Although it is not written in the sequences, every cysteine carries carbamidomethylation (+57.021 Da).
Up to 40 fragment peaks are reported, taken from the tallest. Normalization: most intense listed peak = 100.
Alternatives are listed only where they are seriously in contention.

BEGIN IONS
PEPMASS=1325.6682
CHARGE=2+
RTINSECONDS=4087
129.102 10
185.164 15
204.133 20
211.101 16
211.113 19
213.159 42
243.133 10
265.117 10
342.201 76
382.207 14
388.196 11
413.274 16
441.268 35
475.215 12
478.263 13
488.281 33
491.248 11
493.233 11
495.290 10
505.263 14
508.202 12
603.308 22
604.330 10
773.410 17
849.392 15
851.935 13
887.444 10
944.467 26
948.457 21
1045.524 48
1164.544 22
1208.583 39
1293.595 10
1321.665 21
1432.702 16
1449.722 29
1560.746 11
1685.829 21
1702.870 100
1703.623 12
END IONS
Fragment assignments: 129.102 = y1-H2O+, 185.164 = a2+, 204.133 = y2+, 213.159 = b2+, 243.133 = int. LE, 265.117 = int. YT, 342.201 = b3+, 382.207 = int. QPGV, 413.274 = a4+, 441.268 = b4+, 488.281 = y5+, 495.290 = int. PGVQL, 505.263 = int. LEVY, 508.202 = int. YTDQ, 603.308 = y6+, 604.330 = b5+, 773.410 = y8+, 851.935 = y17++, 887.444 = y9+, 944.467 = y10+, 948.457 = b8+, 1045.524 = b9+, 1208.583 = y12+, 1321.665 = y13+, 1432.702 = y14-NH3+, 1449.722 = y14+, 1685.829 = y17-NH3+, 1702.870 = y17+
Call: VLEVYTDQPGVQLYTGNGLDGNIGK
Match confidence: 99%
Formula: C117H184N30O40; Intensity explained: 81%; Precursor neutral mass: 2649.322 Da

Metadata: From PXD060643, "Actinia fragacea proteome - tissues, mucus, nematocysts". Sample species: Actinia fragacea. Sample details: material: nematocysts; extract: SDT buffer protein extract, trypsin digest. Protease used: trypsin. Run on Q Exactive HF.